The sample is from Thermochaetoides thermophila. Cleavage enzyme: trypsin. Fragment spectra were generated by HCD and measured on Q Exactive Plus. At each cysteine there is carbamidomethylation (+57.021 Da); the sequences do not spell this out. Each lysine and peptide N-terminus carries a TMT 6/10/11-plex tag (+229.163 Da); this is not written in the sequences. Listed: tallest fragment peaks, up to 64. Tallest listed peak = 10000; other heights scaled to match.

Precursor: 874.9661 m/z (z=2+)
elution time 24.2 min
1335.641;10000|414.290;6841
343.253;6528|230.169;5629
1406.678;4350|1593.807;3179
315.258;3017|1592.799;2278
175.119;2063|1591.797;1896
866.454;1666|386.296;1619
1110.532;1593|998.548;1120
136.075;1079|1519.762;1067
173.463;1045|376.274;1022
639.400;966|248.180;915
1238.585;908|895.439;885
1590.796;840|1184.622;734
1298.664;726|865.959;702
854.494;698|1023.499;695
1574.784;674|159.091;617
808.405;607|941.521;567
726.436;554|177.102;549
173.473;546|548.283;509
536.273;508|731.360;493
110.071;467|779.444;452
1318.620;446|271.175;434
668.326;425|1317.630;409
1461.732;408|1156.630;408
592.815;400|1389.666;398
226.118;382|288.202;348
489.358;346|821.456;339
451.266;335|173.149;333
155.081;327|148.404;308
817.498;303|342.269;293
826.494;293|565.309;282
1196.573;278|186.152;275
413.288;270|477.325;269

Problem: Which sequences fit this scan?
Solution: LAPQSQSGWNYLR (0.99)

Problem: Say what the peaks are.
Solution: 136.08 -> Y immonium, 159.09 -> W immonium, 175.12 -> y1+, 226.12 -> int PQ, 230.17 -> whole tag, 271.18 -> y2-NH3+, 288.20 -> y2+, 315.26 -> a1+, 343.25 -> b1+, 386.30 -> a2+, 414.29 -> b2+, 451.27 -> y3+, 548.28 -> y4-NH3+, 565.31 -> y4+, 639.40 -> b4+, 668.33 -> y11++, 726.44 -> b5+, 808.41 -> y6+, 826.49 -> a6+, 854.49 -> b6+, 865.96 -> parent-H2O++, 866.45 -> parent-NH3++, 895.44 -> y7+, 941.52 -> b7+, 998.55 -> b8+, 1023.50 -> y8+, 1110.53 -> y9+, 1156.63 -> a9+, 1184.62 -> b9+, 1238.59 -> y10+, 1298.66 -> b10+, 1317.63 -> y11-H2O+, 1318.62 -> y11-NH3+, 1335.64 -> y11+, 1389.67 -> y12-NH3+, 1406.68 -> y12+, 1461.73 -> b11+

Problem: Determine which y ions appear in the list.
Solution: y1, y2, y3, y4, y6, y7, y8, y9, y10, y11 and y12.

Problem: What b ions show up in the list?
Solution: b1, b2, b4, b5, b6, b7, b8, b9, b10 and b11.

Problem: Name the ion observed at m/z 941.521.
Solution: The identity of the m/z 941.521 peak is b7+: the first 7 residues (LAPQSQS), charge 1+.

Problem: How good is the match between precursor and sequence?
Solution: m/z calculated: 874.9677. Resulting error: -1.8 ppm.